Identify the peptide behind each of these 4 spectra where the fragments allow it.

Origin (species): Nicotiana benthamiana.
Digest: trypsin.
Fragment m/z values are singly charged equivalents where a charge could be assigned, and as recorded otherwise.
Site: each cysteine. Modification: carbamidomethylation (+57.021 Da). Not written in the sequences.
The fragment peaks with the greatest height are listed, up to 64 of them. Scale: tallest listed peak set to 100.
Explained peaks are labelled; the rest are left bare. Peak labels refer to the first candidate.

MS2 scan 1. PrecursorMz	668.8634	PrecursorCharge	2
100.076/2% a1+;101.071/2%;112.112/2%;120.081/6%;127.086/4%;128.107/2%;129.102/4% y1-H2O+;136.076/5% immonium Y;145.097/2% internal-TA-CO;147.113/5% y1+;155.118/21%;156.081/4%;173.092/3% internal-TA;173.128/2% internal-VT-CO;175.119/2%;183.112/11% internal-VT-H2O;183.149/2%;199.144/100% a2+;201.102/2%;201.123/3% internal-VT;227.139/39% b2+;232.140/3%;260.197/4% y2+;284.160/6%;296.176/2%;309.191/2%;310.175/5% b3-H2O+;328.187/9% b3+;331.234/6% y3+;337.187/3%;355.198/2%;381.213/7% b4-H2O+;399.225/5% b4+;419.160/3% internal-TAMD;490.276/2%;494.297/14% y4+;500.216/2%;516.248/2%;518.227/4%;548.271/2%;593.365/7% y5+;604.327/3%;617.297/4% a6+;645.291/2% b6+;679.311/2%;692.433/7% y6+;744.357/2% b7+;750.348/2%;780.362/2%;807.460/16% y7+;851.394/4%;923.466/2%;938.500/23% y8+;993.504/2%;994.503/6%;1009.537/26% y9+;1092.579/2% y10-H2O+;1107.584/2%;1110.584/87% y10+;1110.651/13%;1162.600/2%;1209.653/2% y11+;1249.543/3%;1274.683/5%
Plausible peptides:
* [+26.0157]-TVTAMDVVYALK (fair)

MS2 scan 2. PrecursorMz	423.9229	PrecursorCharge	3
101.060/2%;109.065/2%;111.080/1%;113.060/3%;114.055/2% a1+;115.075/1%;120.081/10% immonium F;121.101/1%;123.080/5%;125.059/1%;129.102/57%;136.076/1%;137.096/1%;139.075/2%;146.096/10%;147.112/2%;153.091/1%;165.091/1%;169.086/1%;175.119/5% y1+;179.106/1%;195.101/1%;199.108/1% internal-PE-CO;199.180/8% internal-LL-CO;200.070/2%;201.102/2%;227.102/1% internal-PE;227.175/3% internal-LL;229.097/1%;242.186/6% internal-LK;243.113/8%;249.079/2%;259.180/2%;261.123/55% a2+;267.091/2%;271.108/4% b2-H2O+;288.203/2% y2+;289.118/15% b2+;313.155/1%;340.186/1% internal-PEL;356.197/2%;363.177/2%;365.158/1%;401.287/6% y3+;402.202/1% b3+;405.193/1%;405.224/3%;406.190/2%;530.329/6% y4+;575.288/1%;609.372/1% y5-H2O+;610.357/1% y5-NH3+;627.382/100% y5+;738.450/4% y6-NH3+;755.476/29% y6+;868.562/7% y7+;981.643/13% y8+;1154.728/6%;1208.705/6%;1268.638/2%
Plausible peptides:
* [+26.0157]-DFLLKPELLR (fair)

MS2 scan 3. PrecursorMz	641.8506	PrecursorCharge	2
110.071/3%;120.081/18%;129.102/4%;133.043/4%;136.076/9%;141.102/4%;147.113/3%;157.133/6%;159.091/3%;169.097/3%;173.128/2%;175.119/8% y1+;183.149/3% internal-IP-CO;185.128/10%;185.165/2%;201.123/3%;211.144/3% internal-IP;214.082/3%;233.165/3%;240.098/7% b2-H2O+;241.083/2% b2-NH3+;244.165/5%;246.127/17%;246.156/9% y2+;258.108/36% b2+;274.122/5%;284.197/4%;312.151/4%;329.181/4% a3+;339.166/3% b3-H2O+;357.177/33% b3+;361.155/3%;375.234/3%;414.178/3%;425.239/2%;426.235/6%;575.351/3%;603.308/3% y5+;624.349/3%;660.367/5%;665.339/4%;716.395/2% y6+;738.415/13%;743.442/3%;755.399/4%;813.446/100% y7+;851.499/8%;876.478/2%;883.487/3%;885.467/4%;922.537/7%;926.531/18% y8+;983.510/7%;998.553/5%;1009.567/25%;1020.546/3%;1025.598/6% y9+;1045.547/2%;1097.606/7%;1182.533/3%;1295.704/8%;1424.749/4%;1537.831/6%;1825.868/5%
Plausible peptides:
* [+42.0106]-TNVIPIIEDAR (fair)

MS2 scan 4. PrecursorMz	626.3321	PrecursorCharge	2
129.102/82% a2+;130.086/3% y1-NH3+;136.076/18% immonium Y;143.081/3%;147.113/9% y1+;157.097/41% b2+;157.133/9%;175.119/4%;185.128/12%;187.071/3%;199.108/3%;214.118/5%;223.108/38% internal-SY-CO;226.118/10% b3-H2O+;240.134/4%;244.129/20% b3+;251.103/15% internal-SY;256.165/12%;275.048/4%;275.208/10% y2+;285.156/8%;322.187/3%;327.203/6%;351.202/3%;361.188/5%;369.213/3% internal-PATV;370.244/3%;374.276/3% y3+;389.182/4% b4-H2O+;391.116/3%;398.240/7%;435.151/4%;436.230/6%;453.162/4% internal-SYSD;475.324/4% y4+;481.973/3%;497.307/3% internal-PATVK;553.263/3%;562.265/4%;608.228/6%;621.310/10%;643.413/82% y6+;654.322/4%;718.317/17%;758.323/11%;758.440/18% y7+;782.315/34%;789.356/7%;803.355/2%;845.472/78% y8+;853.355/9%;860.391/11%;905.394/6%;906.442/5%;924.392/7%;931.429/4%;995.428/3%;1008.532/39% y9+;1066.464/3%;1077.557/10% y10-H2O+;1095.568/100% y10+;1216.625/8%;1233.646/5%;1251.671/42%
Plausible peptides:
* GVSYSDPATVKK (firm)
PTMs: none; Precursor mass error: -0.8 ppm